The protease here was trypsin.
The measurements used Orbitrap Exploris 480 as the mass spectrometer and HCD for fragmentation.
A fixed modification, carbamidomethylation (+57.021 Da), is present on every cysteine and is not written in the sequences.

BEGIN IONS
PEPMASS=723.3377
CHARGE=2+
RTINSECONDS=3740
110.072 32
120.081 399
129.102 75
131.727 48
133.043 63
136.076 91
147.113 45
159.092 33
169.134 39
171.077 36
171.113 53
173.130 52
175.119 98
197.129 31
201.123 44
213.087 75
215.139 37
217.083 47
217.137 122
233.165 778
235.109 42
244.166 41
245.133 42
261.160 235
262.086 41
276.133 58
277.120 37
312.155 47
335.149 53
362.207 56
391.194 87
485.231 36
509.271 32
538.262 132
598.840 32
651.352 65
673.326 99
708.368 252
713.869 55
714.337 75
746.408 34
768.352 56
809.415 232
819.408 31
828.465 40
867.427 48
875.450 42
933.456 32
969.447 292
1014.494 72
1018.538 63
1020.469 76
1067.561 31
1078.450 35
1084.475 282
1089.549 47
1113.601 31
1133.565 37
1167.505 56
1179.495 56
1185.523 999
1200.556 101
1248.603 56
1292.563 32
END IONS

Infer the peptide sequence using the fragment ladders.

The precursor ion (m/z 723.3377, charge 2+) has a neutral mass of 1444.661 Da.

With water plus a proton (19.018) as the starting point, the y ladder from the C-terminus reads:
y1 175.119: +156.101 = R
y3 391.194: +216.075 = a gap, perhaps D + T, or E + S
y4 538.262: +147.068 = F
y5 651.352: +113.090 = L/I
y6 708.368: +57.016 = G
y7 809.415: +101.047 = T
y8 969.447: +160.032 = C(+57.02)
y9 1084.475: +115.028 = D
y10 1185.523: +101.048 = T
Last y -> MH+ (whole peptide): 260.15 = a gap, perhaps F + L/I

b series, reading in from the N-terminus, initial value a proton (1.007):
b2 261.160: +260.153 = a gap, perhaps F + L/I
b3 362.207: +101.047 = T

Sequence with mass gaps: [260.153 Da]TDCTGLF[216.075 Da]R. L = Leu or Ile.

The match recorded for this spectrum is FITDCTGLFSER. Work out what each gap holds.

260.153 = FI (calculated 260.152)
216.075 = SE (calculated 216.075)
The whole peptide comes to 1444.666 Da, against 1444.661 measured.

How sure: 0.90
Interpreted peaks: immonium F at 120.081, immonium C(cam) at 133.043, internal GL at 171.113, y1 at 175.119, internal IT-H2O at 197.129, internal IT at 215.139, internal TD at 217.083, a2 at 233.165, internal FS at 235.109, b2 at 261.160, internal CT at 262.086, b3 at 362.207, y3 at 391.194, y8 2+ at 485.231, y4 at 538.262, y5 at 651.352, y6 at 708.368, p-H2O 2+ at 714.337, y7 at 809.415, y8 at 969.447, y9 at 1084.475, y10-H2O at 1167.505, y10 at 1185.523